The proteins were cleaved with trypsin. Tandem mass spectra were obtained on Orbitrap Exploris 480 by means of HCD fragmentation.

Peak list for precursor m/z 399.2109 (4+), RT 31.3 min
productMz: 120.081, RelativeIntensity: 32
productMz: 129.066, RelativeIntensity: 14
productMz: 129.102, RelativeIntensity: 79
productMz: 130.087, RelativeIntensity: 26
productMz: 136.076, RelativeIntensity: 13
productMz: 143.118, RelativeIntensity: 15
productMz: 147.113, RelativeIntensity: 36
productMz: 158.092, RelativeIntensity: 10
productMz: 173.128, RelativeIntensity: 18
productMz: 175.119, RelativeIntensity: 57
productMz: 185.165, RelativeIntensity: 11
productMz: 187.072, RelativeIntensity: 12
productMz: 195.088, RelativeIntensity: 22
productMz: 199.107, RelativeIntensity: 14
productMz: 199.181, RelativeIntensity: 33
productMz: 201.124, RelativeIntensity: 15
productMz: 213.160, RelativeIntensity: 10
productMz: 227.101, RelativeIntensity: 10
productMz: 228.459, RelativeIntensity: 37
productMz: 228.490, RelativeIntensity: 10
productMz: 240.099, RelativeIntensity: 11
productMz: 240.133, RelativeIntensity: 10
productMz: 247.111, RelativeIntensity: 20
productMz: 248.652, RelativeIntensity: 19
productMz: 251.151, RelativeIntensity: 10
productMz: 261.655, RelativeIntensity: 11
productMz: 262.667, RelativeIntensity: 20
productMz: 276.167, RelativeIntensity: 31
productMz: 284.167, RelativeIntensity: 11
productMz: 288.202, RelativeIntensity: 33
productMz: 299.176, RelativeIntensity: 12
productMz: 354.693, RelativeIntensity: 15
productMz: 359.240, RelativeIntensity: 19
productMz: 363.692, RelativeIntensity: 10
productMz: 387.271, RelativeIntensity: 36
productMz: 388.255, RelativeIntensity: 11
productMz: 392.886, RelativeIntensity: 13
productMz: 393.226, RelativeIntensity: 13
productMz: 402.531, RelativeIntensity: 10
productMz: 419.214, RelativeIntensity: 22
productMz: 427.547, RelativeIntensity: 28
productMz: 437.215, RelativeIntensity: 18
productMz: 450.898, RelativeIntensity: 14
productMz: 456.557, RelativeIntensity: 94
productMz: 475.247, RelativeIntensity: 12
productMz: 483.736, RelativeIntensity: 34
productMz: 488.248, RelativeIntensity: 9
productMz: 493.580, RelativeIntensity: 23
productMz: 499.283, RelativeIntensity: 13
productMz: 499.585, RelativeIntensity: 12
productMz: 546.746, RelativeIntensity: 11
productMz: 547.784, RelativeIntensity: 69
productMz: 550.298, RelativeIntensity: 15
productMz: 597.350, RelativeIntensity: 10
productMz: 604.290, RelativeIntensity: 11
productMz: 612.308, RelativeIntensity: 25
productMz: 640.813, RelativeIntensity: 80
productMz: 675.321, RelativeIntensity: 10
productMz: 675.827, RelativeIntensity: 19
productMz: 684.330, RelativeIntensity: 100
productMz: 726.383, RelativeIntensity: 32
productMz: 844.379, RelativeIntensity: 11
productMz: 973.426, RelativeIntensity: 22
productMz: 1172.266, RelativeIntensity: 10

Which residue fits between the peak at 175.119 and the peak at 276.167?
That is a gap of 101.048, so it matches threonine (T) (residue mass 101.048).

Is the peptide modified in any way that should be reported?
No, none.

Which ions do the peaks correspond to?
y1 175.12; y2 276.17; y6²⁺ 419.21; y7²⁺ 483.74; y8²⁺ 547.78; y9²⁺ 612.31; y10²⁺ 640.81; y10³⁺ 427.55; y11²⁺ 684.33; y11³⁺ 456.56; y1-NH3 158.09; y11-H2O²⁺ 675.32; a2 199.18; internal LS-CO 173.13; internal GE 187.07; internal LS 201.12; immonium F 120.08

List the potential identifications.
1) ILSGEKEFERETR (99%)

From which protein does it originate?
Butyrophilin subfamily 2 member A1 (BTN2A1, Q7KYR7), residues 278 to 290.

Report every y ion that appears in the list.
y1, y2, y6, y7, y8, y9, y10 and y11.

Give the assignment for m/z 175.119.
Peak at m/z 175.119, assigned y1: the last residue (R), charge 1+.

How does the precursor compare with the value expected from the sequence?
Compared with the calculated m/z (399.2112), the error amounts to -0.8 ppm.